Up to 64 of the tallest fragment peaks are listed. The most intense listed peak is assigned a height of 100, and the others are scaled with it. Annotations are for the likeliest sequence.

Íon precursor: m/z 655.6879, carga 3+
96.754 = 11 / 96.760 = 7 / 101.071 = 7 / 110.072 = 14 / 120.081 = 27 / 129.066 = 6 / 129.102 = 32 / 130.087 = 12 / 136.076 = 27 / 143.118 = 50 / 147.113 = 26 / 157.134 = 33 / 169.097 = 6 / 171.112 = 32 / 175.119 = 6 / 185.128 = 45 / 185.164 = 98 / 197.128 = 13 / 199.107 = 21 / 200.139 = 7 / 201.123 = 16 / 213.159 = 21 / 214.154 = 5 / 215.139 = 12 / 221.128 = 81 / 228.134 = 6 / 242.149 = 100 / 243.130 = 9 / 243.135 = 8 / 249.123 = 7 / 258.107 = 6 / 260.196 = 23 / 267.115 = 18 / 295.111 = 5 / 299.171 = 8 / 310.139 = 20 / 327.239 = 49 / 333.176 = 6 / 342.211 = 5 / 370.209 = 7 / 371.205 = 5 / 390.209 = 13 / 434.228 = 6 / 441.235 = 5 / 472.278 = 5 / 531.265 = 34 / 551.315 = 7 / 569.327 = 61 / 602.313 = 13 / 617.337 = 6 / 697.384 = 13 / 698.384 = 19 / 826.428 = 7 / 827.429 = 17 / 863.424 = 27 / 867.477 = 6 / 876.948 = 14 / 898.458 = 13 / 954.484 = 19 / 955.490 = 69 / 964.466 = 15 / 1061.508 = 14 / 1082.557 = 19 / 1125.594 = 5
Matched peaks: 175.12 (y(1) +R), 390.21 (y(3) +SQ), 617.34 (y(5) +QV), 867.48 (y(7) +HI), 1082.56 (y(10) +SGA), 876.95 (y(16)(2+)), 213.16 (b(2) +VI), 185.16 (a(2)), 101.07 (imm Q), 110.07 (imm H)
Rank 1: VISDIQNISGAHIQVSQR [good, 90%]
Modifications: none; Formula: C83H141N27O28; Matched intensity: 16%; Cleavages seen: 6 of 17; Measured neutral mass: 1964.042 Da; Residues whose order the peaks leave open: V1-I2, S3-I8, S9-A11, H12-I13, Q14-V15, S16-Q17
Apparently also in the isolation window: LAGIGAEGAPPDLK, 2+, precursor 654.86. Ions: 147.11 (y(1)), 185.13 (b(2)), 242.15 (b(3)), 260.20 (y(2)), 472.28 (y(4)), 569.33 (y(5)), 697.38 (y(7)), 826.43 (y(8)), 954.48 (y(10))

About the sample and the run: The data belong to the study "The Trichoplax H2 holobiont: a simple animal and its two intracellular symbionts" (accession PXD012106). Organism(s): Trichoplax sp. H2. FASP digestion of pooled Trichoplax (10 or 30 animals), 0.8-3 ug peptide, nanoLC 75 cm C18 column with 460 min gradient, Q Exactive Plus. Conditions of this sample: material: whole animals. The digestion used trypsin. The experiment used HCD for fragmentation.